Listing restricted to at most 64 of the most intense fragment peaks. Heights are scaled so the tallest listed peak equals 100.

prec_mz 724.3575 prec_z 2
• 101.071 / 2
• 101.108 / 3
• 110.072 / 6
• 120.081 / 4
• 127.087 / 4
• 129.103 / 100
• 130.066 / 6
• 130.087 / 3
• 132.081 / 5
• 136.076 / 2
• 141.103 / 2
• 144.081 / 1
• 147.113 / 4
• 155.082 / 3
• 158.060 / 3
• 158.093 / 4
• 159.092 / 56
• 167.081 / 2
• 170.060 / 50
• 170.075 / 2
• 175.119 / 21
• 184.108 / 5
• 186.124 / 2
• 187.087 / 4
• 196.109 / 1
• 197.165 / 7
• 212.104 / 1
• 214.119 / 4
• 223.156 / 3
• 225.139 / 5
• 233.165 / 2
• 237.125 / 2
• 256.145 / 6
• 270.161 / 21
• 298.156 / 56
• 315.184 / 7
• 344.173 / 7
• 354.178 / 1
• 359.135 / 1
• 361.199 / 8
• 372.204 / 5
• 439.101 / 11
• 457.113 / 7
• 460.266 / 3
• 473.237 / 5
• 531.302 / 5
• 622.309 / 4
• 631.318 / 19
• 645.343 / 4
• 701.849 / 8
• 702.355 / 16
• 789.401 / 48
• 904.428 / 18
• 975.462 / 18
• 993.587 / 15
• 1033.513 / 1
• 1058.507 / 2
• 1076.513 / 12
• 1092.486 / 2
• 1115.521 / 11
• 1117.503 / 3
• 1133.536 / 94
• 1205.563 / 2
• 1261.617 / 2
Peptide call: WKGTADSGNAVWR
Conf.: very strong
Not ruled out: none close
PTMs: none; Chemical formula: C64H94N20O19; Monoisotopic mass: 1446.7004 Da; Share of listed intensity explained: 55%; Bonds covered: 11 of 12; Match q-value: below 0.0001; Taxon: Neurospora crassa
Annotated peaks:
175.12: y(1)
361.20: y(2)
460.27: y(3)
531.30: y(4)
645.34: y(5)
789.40: y(7)
904.43: y(8)
975.46: y(9)
1076.51: y(10)
1133.54: y(11)
1261.62: y(12)
631.32: y(12)++
315.18: b(2)
372.20: b(3)
158.09: y(1)-NH3
344.17: y(2)-NH3
1058.51: y(10)-H2O
1115.52: y(11)-H2O
622.31: y(12)-H2O++
298.16: b(2)-NH3
186.12: int KG
101.11: immonium K
159.09: immonium W

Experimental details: Material from Neurospora crassa was analysed. The sample: strain: FGSC 2489; genotype: wild type; medium: Vogel's salts, pre-grown on 2% sucrose; treatment: cellobiose; dose: 0.5%; time: 2 minute. Proteolysis was carried out with trypsin. Source instrument: Q Exactive.